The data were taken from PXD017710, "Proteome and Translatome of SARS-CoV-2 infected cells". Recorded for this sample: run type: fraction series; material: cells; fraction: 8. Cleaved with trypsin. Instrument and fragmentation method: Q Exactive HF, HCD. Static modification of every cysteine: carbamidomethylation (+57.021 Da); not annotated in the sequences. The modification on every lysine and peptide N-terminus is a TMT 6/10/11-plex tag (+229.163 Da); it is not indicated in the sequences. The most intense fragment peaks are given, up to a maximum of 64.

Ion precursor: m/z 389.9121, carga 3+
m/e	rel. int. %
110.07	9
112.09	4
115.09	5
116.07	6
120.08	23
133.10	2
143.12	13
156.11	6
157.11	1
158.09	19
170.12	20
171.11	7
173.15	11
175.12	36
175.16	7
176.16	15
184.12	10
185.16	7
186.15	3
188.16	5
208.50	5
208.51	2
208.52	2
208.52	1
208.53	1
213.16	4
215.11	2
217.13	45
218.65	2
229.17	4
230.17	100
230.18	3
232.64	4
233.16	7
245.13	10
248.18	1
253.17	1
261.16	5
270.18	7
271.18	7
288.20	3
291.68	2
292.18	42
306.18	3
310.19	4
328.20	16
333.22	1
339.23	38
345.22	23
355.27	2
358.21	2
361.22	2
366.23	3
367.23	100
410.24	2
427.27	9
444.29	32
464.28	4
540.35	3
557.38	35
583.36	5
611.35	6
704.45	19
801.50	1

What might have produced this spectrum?
HPFLVGLR - 0.99

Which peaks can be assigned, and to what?
y(1) 175.12, y(2) 288.20, y(3) 345.22, y(4) 444.29, y(5) 557.38, y(6) 704.45, y(7) 801.50, b(1) 367.23, b(1)++ 184.12, b(2) 464.28, b(2)++ 232.64, b(3) 611.35, b(3)++ 306.18, y(1)-H2O 157.11, y(1)-NH3 158.09, y(2)-NH3 271.18, y(3)-NH3 328.20, y(4)-NH3 427.27, y(5)-NH3 540.35, a(1) 339.23, a(3) 583.36, internal-GL-CO 143.12, internal-GL 171.11, internal-LV-CO 185.16, internal-LV 213.16, internal-PF-CO 217.13, internal-FL-CO 233.16, internal-PF 245.13, internal-FL 261.16, internal-LVG 270.18, internal-PFL 358.21, imm. H 110.07, imm. R-NH3 112.09, imm. F 120.08, tag ion 230.17

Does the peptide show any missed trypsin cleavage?
No missed cleavages.

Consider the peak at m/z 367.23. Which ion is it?
m/z: 367.23 | Ion: b(1) | Description: the first residue (H), charge 1+

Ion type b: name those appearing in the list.
b1, b2 and b3.

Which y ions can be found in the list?
y1, y2, y3, y4, y5, y6 and y7.